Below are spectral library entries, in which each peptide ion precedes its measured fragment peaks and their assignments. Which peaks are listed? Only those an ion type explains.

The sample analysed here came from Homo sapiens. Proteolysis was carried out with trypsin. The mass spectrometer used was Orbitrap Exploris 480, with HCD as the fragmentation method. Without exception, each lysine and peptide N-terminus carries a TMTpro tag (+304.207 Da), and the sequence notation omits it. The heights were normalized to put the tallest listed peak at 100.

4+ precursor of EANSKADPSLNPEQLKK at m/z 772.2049
305.215;58 whole tag,
355.161;10 internal-PEQ,
406.262;11 a(1),
412.219;9 internal-PSLN,
434.257;24 b(1),
451.320;67 y(1),
505.294;9 b(2),
562.887;7 y(4)++,
569.838;10 b(5)++,
605.359;10 b(6)++,
619.339;15 b(3),
662.871;100 b(7)++,
675.934;35 y(6)++,
706.367;7 b(4),
732.958;10 y(7)++,
754.912;16 b(9)++,
811.457;7 b(10)++,
868.479;13 b(11)++,
881.541;17 y(10)++,
883.620;15 y(2),
996.706;12 y(3),
1124.764;8 y(4),
1190.724;10 y(13)++,
1324.730;21 b(7),
1350.862;18 y(6)
Conf.: confident

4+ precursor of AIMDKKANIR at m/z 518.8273
112.087;15 imm. R-NH3,
158.093;14 y(1)-NH3,
175.119;100 y(1),
288.203;8 y(2),
305.214;74 whole tag,
348.257;8 a(1),
376.252;21 b(1),
402.246;7 y(3),
489.336;14 b(2),
620.375;6 b(3),
735.404;13 b(4)
Conf.: confident

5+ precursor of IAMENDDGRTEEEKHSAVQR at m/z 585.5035
110.071;72 imm. H,
112.087;8 imm. R-NH3,
158.093;8 y(1)-NH3,
175.119;45 y(1),
286.151;7 y(2)-NH3,
303.177;6 y(2),
305.215;34 whole tag,
349.191;6 y(6)++,
390.304;20 a(1),
402.246;9 y(3),
418.299;72 b(1),
473.283;21 y(4),
489.336;100 b(2),
560.315;47 y(5),
610.996;13 y(13)+++,
620.376;26 b(3),
649.339;8 y(14)+++,
687.681;6 y(15)+++,
697.374;13 y(6),
725.696;9 y(16)+++,
743.045;5 b(14)+++,
749.419;7 b(4),
768.709;11 y(17)+++,
836.067;5 y(19)+++,
897.911;5 b(13)++
Conf.: confident